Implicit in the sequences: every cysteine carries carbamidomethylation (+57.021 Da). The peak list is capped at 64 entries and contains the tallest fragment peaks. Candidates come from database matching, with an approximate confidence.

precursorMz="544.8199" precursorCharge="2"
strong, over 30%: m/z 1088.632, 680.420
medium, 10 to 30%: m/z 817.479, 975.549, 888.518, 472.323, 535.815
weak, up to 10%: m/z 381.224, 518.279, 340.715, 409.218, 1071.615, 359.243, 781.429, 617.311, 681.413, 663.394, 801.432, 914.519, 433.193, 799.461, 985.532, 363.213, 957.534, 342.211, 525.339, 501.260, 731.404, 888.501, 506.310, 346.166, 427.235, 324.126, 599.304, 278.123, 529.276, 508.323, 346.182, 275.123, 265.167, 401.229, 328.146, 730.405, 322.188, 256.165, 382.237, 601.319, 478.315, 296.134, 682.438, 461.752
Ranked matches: {"LSAHHAIALR": "99%"}
PTMs: none; Chemical formula: C48H81N17O12; Precursor mass error: +0.2 ppm; Source protein: TonB-dependent receptor (CCNA_00138, A0A0H3C625); Location: 241-250; Neutral mass: 1087.625 Da; Residues the ladder does not order: H5-A6
Annotated peaks: prec at 1088.632, y6 at 680.420, y7 at 817.479, y9 at 975.549, y8 at 888.518, y4 at 472.323, prec-H2O^2 at 535.815, a4 at 381.224, y6^2 at 340.715, b4 at 409.218, y3 at 359.243, b6 at 617.311, y6-NH3 at 663.394, b8 at 801.432, b9 at 914.519, int. SAHH at 433.193, y9-H2O at 957.534, y3-NH3 at 342.211, b6-H2O at 599.304, int. SAH-H2O at 278.123, int. HH at 275.123, b8^2 at 401.229, b7 at 730.405, int. HAI at 322.188, int. AIA at 256.165, int. SAH at 296.134

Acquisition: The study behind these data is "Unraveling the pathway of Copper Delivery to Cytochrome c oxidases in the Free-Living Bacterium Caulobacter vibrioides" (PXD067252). The sample material stems from Caulobacter vibrioides NA1000. Recorded for this sample: strain: NA1000; material: whole cells. The protease here was trypsin. Measurements were performed with timsTOF Pro as the instrument.